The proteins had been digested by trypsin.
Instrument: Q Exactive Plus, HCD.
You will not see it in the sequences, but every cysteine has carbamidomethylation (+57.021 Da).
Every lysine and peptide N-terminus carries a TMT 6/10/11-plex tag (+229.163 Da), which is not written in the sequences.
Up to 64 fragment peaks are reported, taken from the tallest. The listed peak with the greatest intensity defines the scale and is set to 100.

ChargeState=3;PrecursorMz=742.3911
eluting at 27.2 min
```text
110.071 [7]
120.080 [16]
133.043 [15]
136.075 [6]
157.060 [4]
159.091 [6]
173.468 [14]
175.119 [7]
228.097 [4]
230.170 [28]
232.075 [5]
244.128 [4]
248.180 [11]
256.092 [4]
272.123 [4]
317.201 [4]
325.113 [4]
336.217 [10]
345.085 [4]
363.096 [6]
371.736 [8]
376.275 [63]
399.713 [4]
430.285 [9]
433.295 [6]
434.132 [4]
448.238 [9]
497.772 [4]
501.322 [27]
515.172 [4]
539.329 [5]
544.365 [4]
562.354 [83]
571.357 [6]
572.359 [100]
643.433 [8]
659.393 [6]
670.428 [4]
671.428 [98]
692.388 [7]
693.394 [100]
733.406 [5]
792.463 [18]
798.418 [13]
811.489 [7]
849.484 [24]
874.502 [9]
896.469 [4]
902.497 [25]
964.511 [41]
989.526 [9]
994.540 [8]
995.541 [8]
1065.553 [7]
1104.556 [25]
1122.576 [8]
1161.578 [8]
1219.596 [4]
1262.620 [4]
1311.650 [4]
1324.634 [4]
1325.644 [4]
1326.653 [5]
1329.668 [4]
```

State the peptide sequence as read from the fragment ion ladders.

For the precursor at m/z 742.3911 in charge state 3+, the neutral mass is 2224.151 Da.

The y ladder begins at 19.018 (water plus a proton) and is read from the C-terminus:
y1 376.275: +357.257 = K(+229.16)
y2 562.354: +186.079 = W
y3 693.394: +131.040 = M
y4 792.463: +99.069 = V
y5 849.484: +57.021 = G
Whole peptide (MH+) minus the last y ion: 1375.67 = an unread stretch

We read the b series from the N-terminus, starting from a proton (1.007):
b1 317.201: +316.194 = S with the terminal +229.16
b2 430.285: +113.084 = L/I
b3 501.322: +71.037 = A
b4 572.359: +71.037 = A
b5 671.428: +99.069 = V
b7 902.497: +231.069 = tentatively A + C(+57.02), order unknown
b8 989.526: +87.029 = S
b9 1104.556: +115.030 = D
b10 1161.578: +57.022 = G
b11 1262.620: +101.042 = T

Between the cleavages of b 1262.620 and y 849.484, by the precursor mass: 114.06 = N

Reading, N- to C-terminus: SLAAV[231.069]SDGTNGVMWK (unresolved stretches are given as masses). Leu and Ile weigh the same, so both are written L.

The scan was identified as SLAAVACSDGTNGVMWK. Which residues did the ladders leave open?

231.069: AC(cam), 231.068 by calculation
Calculated mass 2224.139 Da; observed 2224.151 Da.

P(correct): 90%
Annotated peaks: 133.043 C(cam) immonium | 159.091 W immonium | 230.170 whole tag | 232.075 internal AC | 317.201 b(1) | 345.085 internal CSD-18 | 363.096 internal CSD | 376.275 y(1) | 430.285 b(2) | 434.132 internal ACSD | 501.322 b(3) | 544.365 a(4) | 562.354 y(2) | 572.359 b(4) | 643.433 a(5) | 671.428 b(5) | 693.394 y(3) | 792.463 y(4) | 849.484 y(5) | 874.502 a(7) | 902.497 b(7) | 989.526 b(8) | 1104.556 b(9) | 1161.578 b(10) | 1219.596 y(9)-17 | 1262.620 b(11)